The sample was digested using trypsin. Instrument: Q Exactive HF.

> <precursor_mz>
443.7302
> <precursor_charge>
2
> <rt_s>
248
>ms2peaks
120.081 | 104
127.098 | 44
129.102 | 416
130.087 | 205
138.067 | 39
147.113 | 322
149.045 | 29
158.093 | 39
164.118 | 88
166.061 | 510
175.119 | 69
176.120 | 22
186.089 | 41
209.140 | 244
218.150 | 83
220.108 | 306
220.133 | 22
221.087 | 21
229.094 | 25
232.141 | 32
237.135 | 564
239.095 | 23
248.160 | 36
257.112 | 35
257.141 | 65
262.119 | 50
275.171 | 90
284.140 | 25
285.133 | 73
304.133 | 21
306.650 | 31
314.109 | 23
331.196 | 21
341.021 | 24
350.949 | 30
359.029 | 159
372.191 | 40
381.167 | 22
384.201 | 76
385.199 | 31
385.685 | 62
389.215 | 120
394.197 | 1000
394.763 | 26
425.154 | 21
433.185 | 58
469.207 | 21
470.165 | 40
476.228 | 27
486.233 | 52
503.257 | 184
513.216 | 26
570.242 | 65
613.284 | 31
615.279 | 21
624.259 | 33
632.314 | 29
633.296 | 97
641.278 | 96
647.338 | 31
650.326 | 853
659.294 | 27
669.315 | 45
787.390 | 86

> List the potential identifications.
VHFNNGAK
P(correct): 0.99
Also possible: none

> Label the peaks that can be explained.
120.081	immonium F
129.102	y1-H2O
130.087	y1-NH3
147.113	y1
209.140	a2
218.150	y2
229.094	internal-NN
237.135	b2
257.141	internal-HF-CO
262.119	internal-FN
275.171	y3
285.133	internal-HF
306.650	b5²⁺
372.191	y4-NH3
384.201	b3
385.685	y7-NH3²⁺
389.215	y4
394.197	y7²⁺
433.185	internal-FNNG
486.233	y5-NH3
503.257	y5
633.296	y6-NH3
650.326	y6
669.315	b6
787.390	y7